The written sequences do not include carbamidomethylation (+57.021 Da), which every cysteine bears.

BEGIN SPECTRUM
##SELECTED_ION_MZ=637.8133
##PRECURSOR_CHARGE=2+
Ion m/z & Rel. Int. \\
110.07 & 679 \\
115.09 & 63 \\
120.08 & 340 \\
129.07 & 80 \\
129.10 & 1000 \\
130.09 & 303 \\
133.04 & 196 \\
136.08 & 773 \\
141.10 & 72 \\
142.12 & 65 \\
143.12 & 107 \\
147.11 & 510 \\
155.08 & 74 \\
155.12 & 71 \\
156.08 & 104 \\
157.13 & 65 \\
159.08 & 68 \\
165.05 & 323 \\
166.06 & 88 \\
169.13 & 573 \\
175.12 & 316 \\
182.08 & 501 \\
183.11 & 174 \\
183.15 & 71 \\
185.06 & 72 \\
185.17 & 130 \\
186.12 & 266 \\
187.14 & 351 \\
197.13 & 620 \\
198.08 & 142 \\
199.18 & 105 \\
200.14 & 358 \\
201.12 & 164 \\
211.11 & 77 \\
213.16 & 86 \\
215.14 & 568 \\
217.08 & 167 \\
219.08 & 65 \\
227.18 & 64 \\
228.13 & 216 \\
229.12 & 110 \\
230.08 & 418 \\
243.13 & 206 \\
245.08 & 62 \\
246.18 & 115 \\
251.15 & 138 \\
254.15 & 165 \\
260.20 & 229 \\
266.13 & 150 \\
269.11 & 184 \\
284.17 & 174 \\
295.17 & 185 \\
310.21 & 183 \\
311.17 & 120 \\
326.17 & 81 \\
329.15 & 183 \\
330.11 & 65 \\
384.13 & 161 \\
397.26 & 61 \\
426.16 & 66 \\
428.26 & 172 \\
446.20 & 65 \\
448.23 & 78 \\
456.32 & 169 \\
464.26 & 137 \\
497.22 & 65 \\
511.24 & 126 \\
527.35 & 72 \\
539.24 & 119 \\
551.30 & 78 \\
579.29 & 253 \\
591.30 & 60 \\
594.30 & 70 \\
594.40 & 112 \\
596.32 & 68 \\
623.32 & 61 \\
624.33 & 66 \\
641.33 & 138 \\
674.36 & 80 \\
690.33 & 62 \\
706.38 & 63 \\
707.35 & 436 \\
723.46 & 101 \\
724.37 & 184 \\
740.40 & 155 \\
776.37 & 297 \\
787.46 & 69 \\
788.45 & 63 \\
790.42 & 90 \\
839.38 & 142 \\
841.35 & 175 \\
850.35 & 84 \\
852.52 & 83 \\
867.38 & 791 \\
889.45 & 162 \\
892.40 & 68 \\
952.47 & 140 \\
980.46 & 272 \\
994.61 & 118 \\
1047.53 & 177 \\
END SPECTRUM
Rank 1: DNVLHQCIIY
Chance of being right: 99%
Mods: only the fixed ones; Elemental formula: C56H87N15O17S; Bonds covered: 7 of 9; Peptide ends: one end was not made by the enzyme
Ion assignments: b7 867.38 | Imm-Y 136.08 | Imm-H 110.07 | y1 182.08 | b6 707.35 | b2 230.08 | b8 980.46 | b5 579.29 | Imm-C(cam) 133.04 | y2 295.17 | b3 329.15 | a7 839.38 | a8 952.47 | internal LHQC 539.24 | b7-NH3 850.35 | a5 551.30 | internal HQC 426.16 | b6-NH3 690.33

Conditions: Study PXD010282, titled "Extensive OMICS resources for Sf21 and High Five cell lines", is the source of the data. The study covers Spodoptera frugiperda and Trichoplusia ni. For digestion, trypsin was used. Fragment peaks have been charge-reduced to 1+ wherever their charge could be determined.